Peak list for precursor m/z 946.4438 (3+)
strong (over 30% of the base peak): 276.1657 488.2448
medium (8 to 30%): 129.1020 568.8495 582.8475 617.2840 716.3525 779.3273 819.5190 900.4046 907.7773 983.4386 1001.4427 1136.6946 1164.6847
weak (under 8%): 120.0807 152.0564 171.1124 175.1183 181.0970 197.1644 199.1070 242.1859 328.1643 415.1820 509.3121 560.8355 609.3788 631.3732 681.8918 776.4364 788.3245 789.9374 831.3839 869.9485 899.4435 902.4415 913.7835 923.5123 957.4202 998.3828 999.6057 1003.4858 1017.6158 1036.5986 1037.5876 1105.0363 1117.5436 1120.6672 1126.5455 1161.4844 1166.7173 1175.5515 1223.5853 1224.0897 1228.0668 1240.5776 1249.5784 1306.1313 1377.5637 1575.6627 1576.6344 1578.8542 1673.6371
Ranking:
  KLGPGRPLPTFPTSEC(cam)TS(ph)DVEPDTR: 98%
Monoisotopic mass: 2836.3103 Da | Matched intensity: 72% | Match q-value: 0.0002 | Protein match: ATP-dependent RNA helicase DDX54 (DDX54, Q8TDD1) | Protein positions: 58-82 | Precursor neutral mass: 2836.310 Da | Residues whose order the peaks leave open: K1-L2, G3-R6, P7-L8, P9-T10, S14-E15, P22-D23
Labelled peaks:
Imm-F 120.0807
int. LG 171.1124
y1 175.1183
int. PT-H2O 181.0970
int. PT 199.1070
b2 242.1859
y2 276.1657
int. PTSE 415.1820
y4 488.2448
b10^2 509.3121
b11^2 582.8475
b6 609.3788
y5 617.2840
b12^2 631.3732
b13^2 681.8918
y6 716.3525
y14-H3PO4^2 788.3245
b15^2 789.9374
b8 819.5190
y7 831.3839
b16^2 869.9485
y8-H3PO4 900.4046
parent-H3PO4^3 913.7835
y8 998.3828
b10-H2O 999.6057
y9-H3PO4 1001.4427
b10 1017.6158
b21-H3PO4^2 1126.5455
a11 1136.6946
y10-H3PO4 1161.4844
b11 1164.6847
b21^2 1175.5515
y23-H3PO4^2 1249.5784
y24-H3PO4^2 1306.1313
y12-H3PO4 1377.5637
y14-H3PO4 1575.6627
b15 1578.8542
y14 1673.6371

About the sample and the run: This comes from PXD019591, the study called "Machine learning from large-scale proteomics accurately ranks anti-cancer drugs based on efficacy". The sample was taken from Homo sapiens. Conditions of this sample: material: cancer cell line. Enzyme used for proteolysis: trypsin. Fragment spectra were generated by HCD and measured on Q Exactive Plus.